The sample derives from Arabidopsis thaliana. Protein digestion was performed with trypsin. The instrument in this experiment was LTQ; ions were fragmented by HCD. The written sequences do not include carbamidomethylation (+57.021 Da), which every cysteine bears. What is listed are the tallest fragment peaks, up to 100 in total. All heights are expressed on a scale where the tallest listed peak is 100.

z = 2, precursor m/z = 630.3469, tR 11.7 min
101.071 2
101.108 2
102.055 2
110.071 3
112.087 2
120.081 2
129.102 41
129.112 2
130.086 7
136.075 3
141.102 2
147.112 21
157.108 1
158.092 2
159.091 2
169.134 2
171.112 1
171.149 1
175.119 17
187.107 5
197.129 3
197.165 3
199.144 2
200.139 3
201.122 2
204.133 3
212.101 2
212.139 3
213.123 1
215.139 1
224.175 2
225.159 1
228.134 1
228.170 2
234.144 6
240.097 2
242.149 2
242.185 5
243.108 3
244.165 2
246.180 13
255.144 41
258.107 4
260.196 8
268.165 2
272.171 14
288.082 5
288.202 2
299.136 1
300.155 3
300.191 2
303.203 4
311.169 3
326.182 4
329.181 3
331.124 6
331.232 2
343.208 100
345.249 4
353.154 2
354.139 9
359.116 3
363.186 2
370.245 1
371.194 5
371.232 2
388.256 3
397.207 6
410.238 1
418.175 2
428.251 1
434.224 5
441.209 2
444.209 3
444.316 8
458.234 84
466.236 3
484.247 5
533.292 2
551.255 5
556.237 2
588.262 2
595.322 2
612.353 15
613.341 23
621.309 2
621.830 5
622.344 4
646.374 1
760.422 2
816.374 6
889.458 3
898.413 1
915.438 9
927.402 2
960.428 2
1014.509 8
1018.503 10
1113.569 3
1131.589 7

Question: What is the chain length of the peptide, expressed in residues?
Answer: 11 residues long.

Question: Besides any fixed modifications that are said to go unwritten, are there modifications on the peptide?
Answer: Nope.

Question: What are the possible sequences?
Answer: KLEENSDVVVK (confident, 99%)

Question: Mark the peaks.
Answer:
m/z 101.108: a(1)
m/z 102.055: immonium E
m/z 129.102: y(1)-H2O
m/z 130.086: y(1)-NH3
m/z 147.112: y(1)
m/z 224.175: b(2)-H2O
m/z 225.159: b(2)-NH3
m/z 228.170: y(2)-H2O
m/z 242.185: b(2)
m/z 246.180: y(2)
m/z 345.249: y(3)
m/z 371.232: b(3)
m/z 444.316: y(4)
m/z 621.830: p-NH3++
m/z 646.374: y(6)
m/z 760.422: y(7)
m/z 816.374: b(7)
m/z 889.458: y(8)
m/z 898.413: b(8)-NH3
m/z 915.438: b(8)
m/z 1014.509: b(9)
m/z 1018.503: y(9)
m/z 1113.569: b(10)
m/z 1131.589: y(10)

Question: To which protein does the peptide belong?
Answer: Calcium-dependent lipid-binding family protein (At1g48090, A0A1P8AMQ1), residues 2646 to 2656; it is shared, with other genes numbering 6.

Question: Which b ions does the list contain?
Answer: b2, b3, b7, b8, b9 and b10.

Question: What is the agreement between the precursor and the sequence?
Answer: Error +1.9 ppm vs. calculated m/z 630.3457.

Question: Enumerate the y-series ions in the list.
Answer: y1, y2, y3, y4, y6, y7, y8, y9 and y10.